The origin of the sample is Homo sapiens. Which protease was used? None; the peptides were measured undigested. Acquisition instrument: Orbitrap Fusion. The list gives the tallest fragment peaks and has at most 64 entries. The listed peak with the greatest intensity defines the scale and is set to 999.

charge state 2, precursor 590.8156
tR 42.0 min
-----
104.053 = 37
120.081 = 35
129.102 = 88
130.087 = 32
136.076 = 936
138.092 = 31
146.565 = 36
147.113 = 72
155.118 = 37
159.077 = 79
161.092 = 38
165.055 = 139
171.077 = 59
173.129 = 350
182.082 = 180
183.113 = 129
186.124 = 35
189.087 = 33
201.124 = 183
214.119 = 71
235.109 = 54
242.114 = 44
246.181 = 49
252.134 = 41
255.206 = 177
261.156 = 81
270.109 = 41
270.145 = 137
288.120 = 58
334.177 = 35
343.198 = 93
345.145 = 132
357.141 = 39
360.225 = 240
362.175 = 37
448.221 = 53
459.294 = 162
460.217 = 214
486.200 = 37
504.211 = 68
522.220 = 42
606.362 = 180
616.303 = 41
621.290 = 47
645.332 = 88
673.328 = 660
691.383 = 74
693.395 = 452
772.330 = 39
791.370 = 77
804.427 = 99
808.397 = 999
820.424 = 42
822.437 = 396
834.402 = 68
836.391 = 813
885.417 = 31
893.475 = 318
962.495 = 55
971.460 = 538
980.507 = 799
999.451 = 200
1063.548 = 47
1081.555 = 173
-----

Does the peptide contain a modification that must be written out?
None to report.

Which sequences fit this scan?
VTSAESFVNVK
Confidence: near certain

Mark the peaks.
147.113 = y1, 246.181 = y2, 360.225 = y3, 459.294 = y4, 606.362 = y5, 693.395 = y6, 822.437 = y7, 893.475 = y8, 980.507 = y9, 1081.555 = y10, 201.124 = b2, 129.102 = y1-H2O, 130.087 = y1-NH3, 343.198 = y3-NH3, 804.427 = y7-H2O, 962.495 = y9-H2O, 1063.548 = y10-H2O, 183.113 = b2-H2O, 270.145 = b3-H2O, 173.129 = a2, 270.109 = internal SAE-H2O, 288.120 = internal SAE, 334.177 = internal SFV, 448.221 = internal SFVN, 120.081 = Imm-F
Looks chimeric with: RTSDVGGYYY, 2+, precursor 590.77. Ions: 182.082 = y1, 345.145 = y2, 460.217 = b4, 616.303 = b6, 673.328 = b7, 836.391 = b8, 999.451 = b9